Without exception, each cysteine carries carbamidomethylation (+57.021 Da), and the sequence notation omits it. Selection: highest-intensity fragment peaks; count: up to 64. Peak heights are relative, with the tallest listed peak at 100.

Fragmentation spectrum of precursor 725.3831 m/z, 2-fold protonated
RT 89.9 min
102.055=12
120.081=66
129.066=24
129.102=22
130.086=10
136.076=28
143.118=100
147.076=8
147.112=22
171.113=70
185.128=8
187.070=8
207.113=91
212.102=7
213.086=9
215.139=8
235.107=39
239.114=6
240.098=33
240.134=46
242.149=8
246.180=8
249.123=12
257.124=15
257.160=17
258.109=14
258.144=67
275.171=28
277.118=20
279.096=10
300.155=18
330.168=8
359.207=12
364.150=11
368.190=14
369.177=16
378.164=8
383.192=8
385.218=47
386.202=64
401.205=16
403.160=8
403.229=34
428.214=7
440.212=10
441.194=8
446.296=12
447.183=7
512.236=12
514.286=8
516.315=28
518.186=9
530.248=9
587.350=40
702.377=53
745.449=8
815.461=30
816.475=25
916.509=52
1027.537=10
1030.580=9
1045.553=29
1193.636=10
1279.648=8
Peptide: GLSFETLDAIQQK
Match confidence: 0.99
Modifications: none; Chemical formula: C64H104N16O22; Monoisotopic mass: 1448.7511 Da; Mass error: +0.4 ppm; Backbone bonds with an ion: 11 of 12; Neutral mass: 1448.752 Da; Residues whose order the peaks leave open: G1-L2
Interpreted peaks: [(143.118, "a2"), (207.113, "internal SF-CO"), (171.113, "b2"), (258.144, "b3"), (120.081, "imm(F)"), (386.202, "y3-NH3"), (702.377, "y6"), (916.509, "y8"), (385.218, "y3-H2O"), (240.134, "b3-H2O"), (587.350, "y5"), (235.107, "internal SF"), (403.229, "y3"), (815.461, "y7"), (1045.553, "y9"), (516.315, "y4"), (275.171, "y2"), (147.112, "y1"), (129.102, "y1-H2O"), (277.118, "internal FE"), (300.155, "internal LDA"), (257.160, "y2-H2O"), (401.205, "internal TLDA"), (257.124, "internal QQ"), (249.123, "internal FE-CO"), (102.055, "imm(E)"), (364.150, "internal SFE"), (130.086, "y1-NH3"), (1027.537, "y9-H2O"), (187.070, "internal DA"), (242.149, "internal IQ"), (330.168, "internal TLD"), (185.128, "internal AI"), (1279.648, "y11"), (378.164, "internal FET"), (215.139, "internal TL"), (428.214, "internal DAIQ")]

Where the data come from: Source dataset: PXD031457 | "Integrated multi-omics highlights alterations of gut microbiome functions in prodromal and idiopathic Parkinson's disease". Conditions of this sample: organism: human gut metagenome; material: feces. Proteins were cut into peptides with trypsin. Measurements were performed with Q Exactive HF as the instrument.